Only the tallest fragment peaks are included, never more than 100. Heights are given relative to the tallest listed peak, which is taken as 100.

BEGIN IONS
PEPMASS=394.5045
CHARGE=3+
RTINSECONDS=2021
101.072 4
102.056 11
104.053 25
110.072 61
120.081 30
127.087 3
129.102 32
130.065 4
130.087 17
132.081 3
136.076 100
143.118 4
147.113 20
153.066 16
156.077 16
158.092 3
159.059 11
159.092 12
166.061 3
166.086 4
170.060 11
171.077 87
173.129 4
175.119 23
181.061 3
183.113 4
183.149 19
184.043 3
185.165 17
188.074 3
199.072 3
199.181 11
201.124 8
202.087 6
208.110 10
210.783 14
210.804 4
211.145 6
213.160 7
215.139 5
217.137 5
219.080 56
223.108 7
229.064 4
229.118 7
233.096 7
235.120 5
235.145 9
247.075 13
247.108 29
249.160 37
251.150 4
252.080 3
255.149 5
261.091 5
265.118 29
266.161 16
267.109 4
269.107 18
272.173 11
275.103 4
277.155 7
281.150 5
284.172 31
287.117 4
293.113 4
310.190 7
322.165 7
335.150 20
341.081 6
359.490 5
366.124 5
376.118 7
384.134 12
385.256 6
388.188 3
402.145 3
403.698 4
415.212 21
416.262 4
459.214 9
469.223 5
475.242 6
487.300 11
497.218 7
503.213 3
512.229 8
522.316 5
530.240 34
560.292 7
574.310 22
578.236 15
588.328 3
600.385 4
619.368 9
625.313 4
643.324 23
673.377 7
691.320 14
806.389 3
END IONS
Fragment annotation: y1+ +K = 147.11, y2+ +H = 284.17, y3+ +M = 415.21, y3++ = 208.11, y4+ +D = 530.24, y5+ +L = 643.32, y5++ = 322.17, y6+ +Y = 806.39, y6++ = 403.70, b2+ +DM = 247.08, b3+ +E = 376.12, y1-H2O+ = 129.10, y1-NH3+ = 130.09, y2-H2O+ = 266.16, y4-H2O+ = 512.23, y5-H2O+ = 625.31, y7-H2O++ = 459.21, b2-H2O+ = 229.06, a2+ = 219.08, DMH internal = 384.13, LDMH internal = 497.22, Imm-E = 102.06, Imm-M = 104.05, Imm-H = 110.07, Imm-Y = 136.08
Match: DMEYLDMHK, near certain
Modifications: none
Elemental formula: C50H76N12O17S2
Monoisotopic mass: 1180.4893 Da
Mass error: +2.0 ppm
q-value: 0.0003
Observed mass: 1180.492 Da

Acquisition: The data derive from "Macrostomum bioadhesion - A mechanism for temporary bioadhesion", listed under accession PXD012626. The sample derives from Macrostomum lignano. Sample conditions: strain: DV1; material: tail tissue; extract: deglycosylated. Digestion protease: trypsin. Recorded with HCD fragmentation (instrument: Q Exactive).